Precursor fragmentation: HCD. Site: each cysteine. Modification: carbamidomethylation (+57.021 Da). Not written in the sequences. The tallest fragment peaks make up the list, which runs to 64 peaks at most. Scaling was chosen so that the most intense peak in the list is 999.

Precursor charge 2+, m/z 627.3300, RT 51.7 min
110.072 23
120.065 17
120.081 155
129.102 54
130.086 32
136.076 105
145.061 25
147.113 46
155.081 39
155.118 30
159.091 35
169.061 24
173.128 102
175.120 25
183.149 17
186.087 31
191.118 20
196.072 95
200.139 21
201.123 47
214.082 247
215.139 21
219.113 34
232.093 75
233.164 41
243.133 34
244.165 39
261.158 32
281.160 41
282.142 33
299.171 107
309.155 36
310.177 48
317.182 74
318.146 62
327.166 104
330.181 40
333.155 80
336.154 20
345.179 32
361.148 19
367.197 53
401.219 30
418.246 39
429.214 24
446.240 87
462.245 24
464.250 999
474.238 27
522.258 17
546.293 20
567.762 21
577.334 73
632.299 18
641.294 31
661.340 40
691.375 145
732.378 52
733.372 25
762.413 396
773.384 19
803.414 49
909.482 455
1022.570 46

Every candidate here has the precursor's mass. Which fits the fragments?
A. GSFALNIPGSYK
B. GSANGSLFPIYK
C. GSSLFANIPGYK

C
The b and y ion matches total 3 for A, 3 for B and 12 for C.

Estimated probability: 0.99
Ion assignments: 120.081 [immonium F] | 129.102 [y1-H2O] | 130.086 [y1-NH3] | 136.076 [immonium Y] | 145.061 [b2] | 147.113 [y1] | 155.081 [int PG] | 173.128 [int SL-CO] | 186.087 [int AN] | 191.118 [int FA-CO] | 201.123 [int SL] | 214.082 [b3-H2O] | 219.113 [int FA] | 232.093 [b3] | 233.164 [int LF-CO] | 261.158 [int LF] | 299.171 [int ANI] | 310.177 [y2] | 317.182 [a4] | 318.146 [int PGY] | 327.166 [b4-H2O] | 333.155 [int FAN] | 345.179 [b4] | 367.197 [y3] | 446.240 [y4-H2O] | 464.250 [y4] | 474.238 [b5-H2O] | 546.293 [y10-H2O++] | 577.334 [y5] | 691.375 [y6] | 762.413 [y7] | 773.384 [b8-NH3] | 909.482 [y8] | 1022.570 [y9]